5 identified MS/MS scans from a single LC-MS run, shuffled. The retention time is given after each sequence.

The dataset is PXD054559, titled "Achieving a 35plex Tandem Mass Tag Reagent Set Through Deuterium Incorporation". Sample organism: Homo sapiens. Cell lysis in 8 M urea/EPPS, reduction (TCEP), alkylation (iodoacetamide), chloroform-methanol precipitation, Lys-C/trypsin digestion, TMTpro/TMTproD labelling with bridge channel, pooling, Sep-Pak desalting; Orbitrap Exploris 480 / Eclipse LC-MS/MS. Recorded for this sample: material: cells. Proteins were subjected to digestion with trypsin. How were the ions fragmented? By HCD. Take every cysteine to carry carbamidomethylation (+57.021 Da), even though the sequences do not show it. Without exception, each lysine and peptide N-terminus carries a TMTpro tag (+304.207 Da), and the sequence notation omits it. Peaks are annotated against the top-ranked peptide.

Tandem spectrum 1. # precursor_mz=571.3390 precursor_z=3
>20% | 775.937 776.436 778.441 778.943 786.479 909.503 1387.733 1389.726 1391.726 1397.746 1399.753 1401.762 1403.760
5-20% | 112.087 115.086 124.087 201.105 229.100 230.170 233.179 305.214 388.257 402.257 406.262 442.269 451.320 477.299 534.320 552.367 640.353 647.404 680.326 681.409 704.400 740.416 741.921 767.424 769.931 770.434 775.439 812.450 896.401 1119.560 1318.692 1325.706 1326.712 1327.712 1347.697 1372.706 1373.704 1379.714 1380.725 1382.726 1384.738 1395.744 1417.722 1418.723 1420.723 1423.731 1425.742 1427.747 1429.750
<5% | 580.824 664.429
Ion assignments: y1 +K 451.320, y2 +T 552.367, y3 +E 681.409, y4 +M 812.450, y5 +P 909.503, b1 +T 406.262, b2 +A 477.299, b3 +G 534.320, b4 +L 647.404, b5++ +R 402.257, b8++ +PME 580.824, b5-NH3 786.479, b6-NH3++ 442.269, R-NH3 immonium 112.087, whole tag 305.214
Proposed sequence: TAGLRPMETK
Certainty: 0.99
Recorded at 27.3 min

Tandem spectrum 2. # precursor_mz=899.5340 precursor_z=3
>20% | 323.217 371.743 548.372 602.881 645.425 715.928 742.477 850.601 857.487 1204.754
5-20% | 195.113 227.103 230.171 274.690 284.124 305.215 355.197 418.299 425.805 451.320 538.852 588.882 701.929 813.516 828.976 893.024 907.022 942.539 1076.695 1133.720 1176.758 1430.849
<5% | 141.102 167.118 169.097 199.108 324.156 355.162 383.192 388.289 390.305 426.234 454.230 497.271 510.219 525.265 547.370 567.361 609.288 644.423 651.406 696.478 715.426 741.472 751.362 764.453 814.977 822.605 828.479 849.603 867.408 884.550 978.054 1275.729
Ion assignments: y1 +K 451.320, y2 +P 548.372, y2++ 274.690, y3 +P 645.425, y3++ 323.217, y4 +P 742.477, y4++ 371.743, y5 +A 813.516, y6 +A 884.550, b1 +L 418.299, b2 +K 850.601, b2++ 425.805, b4 +PE 1076.695, b4++ 538.852, b5 +G 1133.720, b5++ 567.361, b6 +A 1204.754, b6++ 602.881, b7++ +P 651.406, b8 +E 1430.849, b8++ 715.928, b9++ +P 764.453, b10++ +E 828.976, b11++ +G 857.487, b12++ +V 907.022, b13++ +A 942.539, b14++ +A 978.054, a1 390.305, a2 822.605, a6 1176.758, AP-CO internal 141.102, PP-CO internal 167.118, AP internal 169.097, PP internal 195.113, PE-CO internal 199.108, PE internal 227.103, PEG internal 284.124, PEP internal 324.156, PEGA internal 355.162, PEGV internal 383.192, PEGVA internal 454.230, PEPEG internal 510.219, PEGVAA internal 525.265, PEPEGV internal 609.288, whole tag 305.215
Proposed sequence: LKPEGAPEPEGVAAPPPK
Certainty: 0.99
Recorded at 48.4 min

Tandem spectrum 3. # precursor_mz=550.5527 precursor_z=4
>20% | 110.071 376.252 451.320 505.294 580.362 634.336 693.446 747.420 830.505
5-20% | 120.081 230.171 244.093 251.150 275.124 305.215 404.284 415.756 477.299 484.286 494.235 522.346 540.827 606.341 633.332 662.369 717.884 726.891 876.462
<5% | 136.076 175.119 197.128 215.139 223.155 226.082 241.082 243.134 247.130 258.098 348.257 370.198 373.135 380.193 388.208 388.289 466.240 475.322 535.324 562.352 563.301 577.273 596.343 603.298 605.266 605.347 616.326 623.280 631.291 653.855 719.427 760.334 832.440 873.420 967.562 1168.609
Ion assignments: y1 +K 451.320, y2 +E 580.362, y3 +L 693.446, y4 +H 830.505, y4++ 415.756, y5 +H 967.562, y5++ 484.286, y6++ +L 540.827, y7++ +E 605.347, y8++ +N 662.369, y9++ +E 726.891, b1 +A 376.252, b2 +E 505.294, b3 +E 634.336, b4 +L 747.420, b5 +E 876.462, y2-H2O 562.352, y7-H2O++ 596.343, y8-NH3++ 653.855, y9-H2O++ 717.884, b3-H2O 616.326, a1 348.257, a2 477.299, a3 606.341, a4 719.427, EL-CO internal 215.139, LH-CO internal 223.155, EN-H2O internal 226.082, EL internal 243.134, EN internal 244.093, HH-CO internal 247.130, LH internal 251.150, HH internal 275.124, ENE internal 373.135, ELH internal 380.193, LHH internal 388.208, NELH internal 494.235, H immonium 110.071, whole tag 305.215
Proposed sequence: AEELENELHHLEK
Certainty: 0.99
Recorded at 61.4 min

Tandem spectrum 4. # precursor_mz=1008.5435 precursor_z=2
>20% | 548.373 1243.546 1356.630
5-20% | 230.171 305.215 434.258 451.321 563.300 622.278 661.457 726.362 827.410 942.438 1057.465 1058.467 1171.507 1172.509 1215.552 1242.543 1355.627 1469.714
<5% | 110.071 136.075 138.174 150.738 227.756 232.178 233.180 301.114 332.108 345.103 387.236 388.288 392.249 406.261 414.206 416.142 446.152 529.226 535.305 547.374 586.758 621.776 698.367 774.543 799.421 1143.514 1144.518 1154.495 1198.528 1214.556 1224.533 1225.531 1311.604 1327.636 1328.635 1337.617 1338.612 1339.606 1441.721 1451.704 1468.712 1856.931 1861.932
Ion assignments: y1 +K 451.321, y2 +P 548.373, y3 +I 661.457, y4 +L 774.543, b1 +E 434.258, b2 +E 563.300, b3 +Y 726.362, b4 +T 827.410, b5 +D 942.438, b6 +D 1057.465, b7 +N 1171.507, b8 +A 1242.543, b9 +L 1355.627, b10 +I 1468.712, b8-H2O 1224.533, b9-H2O 1337.617, b9-NH3 1338.612, a1 406.261, a2 535.305, a3 698.367, a4 799.421, a7 1143.514, a8 1214.556, a9 1327.636, DNA internal 301.114, TDD internal 332.108, DDN internal 345.103, DDNA internal 416.142, TDDN internal 446.152, Y immonium 136.075, whole tag 305.215, b6 M+1 1058.467, b7 M+1 1172.509, b8-H2O M+1 1225.531, a9 M+1 1328.635, b9-NH3 M+1 1339.606
Proposed sequence: EEYTDDNALIPK
Certainty: 0.99
Recorded at 50.9 min

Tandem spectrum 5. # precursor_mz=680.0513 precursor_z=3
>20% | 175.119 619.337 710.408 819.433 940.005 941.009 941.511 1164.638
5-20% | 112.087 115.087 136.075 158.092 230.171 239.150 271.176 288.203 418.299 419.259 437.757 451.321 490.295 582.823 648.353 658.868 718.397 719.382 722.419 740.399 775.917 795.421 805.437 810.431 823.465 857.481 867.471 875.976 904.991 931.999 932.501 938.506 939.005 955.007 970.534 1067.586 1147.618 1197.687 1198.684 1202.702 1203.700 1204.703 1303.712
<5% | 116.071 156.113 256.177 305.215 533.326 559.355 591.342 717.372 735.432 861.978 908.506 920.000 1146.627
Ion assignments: y1 +R 175.119, y2 +I 288.203, y5 +ASL 559.355, y6 +Y 722.419, y7 +T 823.465, y8 +F 970.534, y9 +P 1067.586, y10 +P 1164.638, y10++ 582.823, y12++ +VR 710.408, b1 +N 419.259, b2 +A 490.295, b3 +E 619.337, b5++ +VR 437.757, b9++ 658.868, b10++ +Y 740.399, b11++ +A 775.917, b12++ +S 819.433, b13++ +L 875.976, y1-NH3 158.092, y2-NH3 271.176, y10-H2O 1146.627, y10-NH3 1147.618, y11-NH3 1303.712, b5-NH3 857.481, b12-H2O++ 810.431, a3 591.342, VR internal 256.177, R-NH3 immonium 112.087, Y immonium 136.075, whole tag 305.215
Proposed sequence: NAEVRPPFTYASLIR
Certainty: 0.99
Recorded at 65.3 min